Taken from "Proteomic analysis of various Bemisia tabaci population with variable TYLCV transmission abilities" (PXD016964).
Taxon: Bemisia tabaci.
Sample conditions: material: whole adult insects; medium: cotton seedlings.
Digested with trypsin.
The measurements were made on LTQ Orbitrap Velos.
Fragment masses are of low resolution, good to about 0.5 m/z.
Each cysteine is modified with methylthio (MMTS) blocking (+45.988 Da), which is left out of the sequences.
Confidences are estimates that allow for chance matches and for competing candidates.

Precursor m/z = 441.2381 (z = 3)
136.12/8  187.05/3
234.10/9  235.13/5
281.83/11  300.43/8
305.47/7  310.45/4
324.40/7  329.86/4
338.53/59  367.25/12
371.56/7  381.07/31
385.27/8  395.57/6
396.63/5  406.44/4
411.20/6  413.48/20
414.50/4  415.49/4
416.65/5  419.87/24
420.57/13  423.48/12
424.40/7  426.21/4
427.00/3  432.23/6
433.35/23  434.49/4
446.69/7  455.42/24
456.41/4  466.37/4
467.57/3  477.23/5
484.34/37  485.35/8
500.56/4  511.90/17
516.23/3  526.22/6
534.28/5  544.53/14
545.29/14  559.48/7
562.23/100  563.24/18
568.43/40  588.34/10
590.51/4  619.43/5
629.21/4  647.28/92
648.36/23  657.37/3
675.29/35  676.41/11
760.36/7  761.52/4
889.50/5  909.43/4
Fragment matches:
mz,ion
234.10,y(2) +SK
433.35,y(4) +QA
562.23,y(5) +E
281.83,y(5)++
675.29,y(6) +I
338.53,y(6)++
419.87,y(7)++ +Y
909.43,y(8) +A
455.42,y(8)++
511.90,y(9)++ +I
568.43,y(10)++ +L
187.05,b(2) +AD
413.48,b(4) +LI
484.34,b(5) +A
647.28,b(6) +Y
760.36,b(7) +I
381.07,b(7)++
889.50,b(8) +E
588.34,b(11)++ +QAS
466.37,b(5)-H2O
136.12,imm. Y
414.50,b(4) 13C
434.49,y(4) 13C
485.35,b(5) 13C
563.24,y(5) 13C
648.36,b(6) 13C
676.41,y(6) 13C
761.52,b(7) 13C
Candidate sequences:
1. ADLIAYIEQASK, 0.99
Calculated mass: 1320.6925 Da; Mass error: -0.0 ppm; Source protein: Cytochrome c domain-containing protein (BEMITA_LOCUS5035, A0A9P0EZR9); Position in protein: 97-108; Protein's organism: Bemisia tabaci; Measured neutral mass: 1320.692 Da; Order not fixed by the main ion series: A1-D2, Q9-A10